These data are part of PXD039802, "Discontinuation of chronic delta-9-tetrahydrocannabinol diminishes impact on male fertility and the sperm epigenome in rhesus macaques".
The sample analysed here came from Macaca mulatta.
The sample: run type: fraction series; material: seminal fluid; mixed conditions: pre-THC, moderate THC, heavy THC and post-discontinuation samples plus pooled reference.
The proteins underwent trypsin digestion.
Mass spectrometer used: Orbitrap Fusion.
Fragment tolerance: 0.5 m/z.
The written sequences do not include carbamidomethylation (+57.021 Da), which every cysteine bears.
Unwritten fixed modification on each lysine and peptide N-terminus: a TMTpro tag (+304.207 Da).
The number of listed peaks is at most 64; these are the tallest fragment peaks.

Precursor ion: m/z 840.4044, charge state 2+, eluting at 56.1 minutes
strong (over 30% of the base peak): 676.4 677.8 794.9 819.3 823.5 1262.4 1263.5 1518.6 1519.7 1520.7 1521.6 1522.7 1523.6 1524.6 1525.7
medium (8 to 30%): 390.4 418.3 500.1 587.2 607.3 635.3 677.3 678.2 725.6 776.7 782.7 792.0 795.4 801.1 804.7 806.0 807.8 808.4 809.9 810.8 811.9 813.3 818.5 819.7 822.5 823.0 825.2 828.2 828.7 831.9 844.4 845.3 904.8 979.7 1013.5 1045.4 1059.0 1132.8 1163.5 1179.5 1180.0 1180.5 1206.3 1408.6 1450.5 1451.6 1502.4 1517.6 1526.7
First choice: LGCGGSPCSPMPR - 99%
Modifications: only the fixed ones
Formula: C62[13C]7H115N19[15N]2O21S3
Theoretical neutral mass: 1678.7914 Da
Mass error: +1.7 ppm
Share of listed intensity explained: 24%
Backbone bonds with an ion: 6 of 12
Observed mass: 1678.794 Da
Order not fixed by the main ion series: G2-C3, G4-S6, P7-C8, P10-M11, P12-R13
Peak assignments: 418.3 (b1+), 500.1 (y4+), 587.2 (y5+), 607.3 (a3+), 635.3 (b3+), 808.4 (a6+), 818.5 (b6-H2O+), 844.4 (y7+), 845.3 (y7+ isotope), 1045.4 (y10+), 1180.5 (b9+), 1262.4 (y12+), 1263.5 (y12+ isotope), 1408.6 (b11+)